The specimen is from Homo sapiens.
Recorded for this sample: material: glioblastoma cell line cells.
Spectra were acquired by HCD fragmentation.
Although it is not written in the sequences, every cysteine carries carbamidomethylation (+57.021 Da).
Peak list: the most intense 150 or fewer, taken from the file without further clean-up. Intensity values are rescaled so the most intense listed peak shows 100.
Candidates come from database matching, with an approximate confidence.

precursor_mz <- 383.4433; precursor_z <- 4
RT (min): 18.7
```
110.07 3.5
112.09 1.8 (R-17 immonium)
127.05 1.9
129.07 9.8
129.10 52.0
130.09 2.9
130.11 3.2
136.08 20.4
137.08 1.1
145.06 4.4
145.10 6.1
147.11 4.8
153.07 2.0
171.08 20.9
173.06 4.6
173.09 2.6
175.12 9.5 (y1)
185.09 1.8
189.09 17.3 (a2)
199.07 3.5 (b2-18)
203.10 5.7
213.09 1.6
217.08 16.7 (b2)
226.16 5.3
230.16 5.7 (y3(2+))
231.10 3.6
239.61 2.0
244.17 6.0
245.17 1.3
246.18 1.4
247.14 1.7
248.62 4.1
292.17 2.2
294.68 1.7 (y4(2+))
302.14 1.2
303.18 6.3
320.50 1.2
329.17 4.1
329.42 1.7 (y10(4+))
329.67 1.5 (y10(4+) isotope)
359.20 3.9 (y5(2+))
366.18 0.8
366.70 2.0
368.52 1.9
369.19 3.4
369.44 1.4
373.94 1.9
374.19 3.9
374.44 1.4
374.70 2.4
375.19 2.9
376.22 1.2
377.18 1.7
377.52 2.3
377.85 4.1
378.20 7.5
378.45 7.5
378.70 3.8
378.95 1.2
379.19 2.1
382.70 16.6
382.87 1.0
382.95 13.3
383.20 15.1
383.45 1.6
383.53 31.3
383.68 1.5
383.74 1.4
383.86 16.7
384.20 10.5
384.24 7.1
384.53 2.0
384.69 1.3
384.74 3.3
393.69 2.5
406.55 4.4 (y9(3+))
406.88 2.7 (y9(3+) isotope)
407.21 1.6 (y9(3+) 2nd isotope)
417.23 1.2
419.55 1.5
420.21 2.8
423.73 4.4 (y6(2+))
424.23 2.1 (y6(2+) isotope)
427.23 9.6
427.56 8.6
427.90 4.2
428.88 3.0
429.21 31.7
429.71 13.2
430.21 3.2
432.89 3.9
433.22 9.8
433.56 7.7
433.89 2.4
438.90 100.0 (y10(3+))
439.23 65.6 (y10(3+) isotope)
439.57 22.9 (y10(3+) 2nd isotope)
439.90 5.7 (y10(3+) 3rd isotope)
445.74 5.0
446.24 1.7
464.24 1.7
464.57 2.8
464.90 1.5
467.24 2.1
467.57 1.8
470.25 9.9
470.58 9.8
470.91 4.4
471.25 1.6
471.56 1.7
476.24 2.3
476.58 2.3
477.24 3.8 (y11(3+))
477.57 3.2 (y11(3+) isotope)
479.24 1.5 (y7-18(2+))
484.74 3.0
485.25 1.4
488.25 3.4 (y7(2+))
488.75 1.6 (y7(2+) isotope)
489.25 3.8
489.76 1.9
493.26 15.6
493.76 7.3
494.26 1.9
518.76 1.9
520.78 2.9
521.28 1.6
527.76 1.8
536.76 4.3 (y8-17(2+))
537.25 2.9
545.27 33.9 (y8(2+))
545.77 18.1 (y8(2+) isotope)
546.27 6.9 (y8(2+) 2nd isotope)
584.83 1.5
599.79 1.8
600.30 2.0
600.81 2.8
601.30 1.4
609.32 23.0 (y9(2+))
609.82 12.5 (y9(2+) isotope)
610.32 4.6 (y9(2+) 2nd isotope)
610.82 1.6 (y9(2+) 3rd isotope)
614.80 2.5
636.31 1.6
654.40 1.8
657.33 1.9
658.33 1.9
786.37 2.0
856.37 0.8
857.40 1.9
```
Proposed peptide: TDPKNEEEEKRR (prob. 99%)
Elemental formula: C61H103N21O25
Theoretical neutral mass: 1529.7434 Da
Error: +0.5 ppm
Explained intensity: 40%
Cleavages seen: 10 of 11
Protein match: DBIRD complex subunit ZNF326 (ZNF326, Q5BKZ1)
Position in protein: 274-285
Measured neutral mass: 1529.744 Da
Residues whose order the peaks leave open: K10-R11